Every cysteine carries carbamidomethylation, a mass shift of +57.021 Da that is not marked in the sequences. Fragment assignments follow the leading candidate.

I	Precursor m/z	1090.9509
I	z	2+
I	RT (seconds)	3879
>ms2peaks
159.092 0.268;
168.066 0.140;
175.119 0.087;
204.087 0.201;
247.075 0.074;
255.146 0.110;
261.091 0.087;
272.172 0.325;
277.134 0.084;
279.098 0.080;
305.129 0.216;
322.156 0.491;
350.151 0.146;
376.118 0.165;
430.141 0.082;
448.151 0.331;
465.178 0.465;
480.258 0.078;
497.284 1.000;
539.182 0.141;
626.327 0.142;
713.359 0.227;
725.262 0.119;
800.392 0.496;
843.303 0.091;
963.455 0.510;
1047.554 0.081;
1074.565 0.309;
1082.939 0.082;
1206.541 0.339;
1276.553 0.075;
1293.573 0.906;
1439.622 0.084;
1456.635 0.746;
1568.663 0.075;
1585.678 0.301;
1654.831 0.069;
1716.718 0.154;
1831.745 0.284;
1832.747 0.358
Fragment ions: 497.284 is y4, 1293.573 is y11, 1456.635 is y12, 963.455 is y8, 800.392 is y7, 322.156 is a2, 465.178 is b3, 1832.747 is y15 M+1, 1206.541 is y10, 272.172 is y2, 1585.678 is y13, 1831.745 is y15, 159.092 is imm(W), 713.359 is y6, 376.118 is DME internal, 1716.718 is y14, 350.151 is b2, 626.327 is y5, 539.182 is YDME internal, 725.262 is b5, 255.146 is y2-NH3, 261.091 is ME internal, 175.119 is y1, 1439.622 is y12-NH3, 279.098 is YD internal, 480.258 is y4-NH3, 1568.663 is y13-NH3, 1276.553 is y11-NH3, 247.075 is DM internal
Sequences that fit:
* WYDMEYSNEYSSEPQPR [confident, 99%]
Molecular formula: C96H129N23O34S | Backbone bonds with an ion: 13 of 16 | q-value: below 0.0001 | Protein's organism: Cricetulus griseus | Observed mass: 2179.887 Da | Residues whose order the peaks leave open: W1-Y2, N8-E9, P14-Q15

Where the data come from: Sample organism: Cricetulus griseus. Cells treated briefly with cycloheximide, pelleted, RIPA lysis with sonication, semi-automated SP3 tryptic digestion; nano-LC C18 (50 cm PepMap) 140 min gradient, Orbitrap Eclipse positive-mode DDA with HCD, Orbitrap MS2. Proteins were digested with trypsin. Acquired on Orbitrap Eclipse with HCD.